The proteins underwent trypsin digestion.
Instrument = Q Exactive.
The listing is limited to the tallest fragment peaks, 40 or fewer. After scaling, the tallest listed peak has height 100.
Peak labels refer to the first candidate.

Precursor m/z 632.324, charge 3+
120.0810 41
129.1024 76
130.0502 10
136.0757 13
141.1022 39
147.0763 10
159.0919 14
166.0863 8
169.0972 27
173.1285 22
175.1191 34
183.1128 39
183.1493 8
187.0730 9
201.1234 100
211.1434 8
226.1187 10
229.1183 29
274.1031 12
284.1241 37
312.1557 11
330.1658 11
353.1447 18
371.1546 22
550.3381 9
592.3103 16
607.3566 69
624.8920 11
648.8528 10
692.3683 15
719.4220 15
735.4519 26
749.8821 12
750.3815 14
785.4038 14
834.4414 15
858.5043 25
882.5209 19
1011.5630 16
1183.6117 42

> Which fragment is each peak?
175.1191: y1 +R, 550.3381: y4 +YIV, 607.3566: y5 +G, 735.4519: y6 +K, 882.5209: y7 +F, 1011.5630: y8 +E, 1183.6117: y10 +GD, 592.3103: y10^2, 648.8528: y11^2 +I, 692.3683: y12^2 +S, 749.8821: y13^2 +D, 785.4038: y14^2 +A, 229.1183: b2 +EV, 201.1234: a2, 141.1022: internal PA-CO, 169.0972: internal PA, 187.0730: internal AD, 274.1031: internal ADS, 284.1241: internal PAD, 371.1546: internal PADS, 120.0810: F immonium, 136.0757: Y immonium, 750.3815: y13^2 isotope

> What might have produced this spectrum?
EVPADSIGDEFKGYIVR
Certainty: 99%

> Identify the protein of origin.
40S ribosomal protein S6 (AA0117_g8702, A0A4Q4NB58, Alternaria alternata), residues 35 to 51 (not unique: other genes encoding it, 1).

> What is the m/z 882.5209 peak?
m/z 882.5209 represents y7, namely the last 7 residues (FKGYIVR), charge 1+.

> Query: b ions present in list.
b2.

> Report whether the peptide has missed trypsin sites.
1, after K12.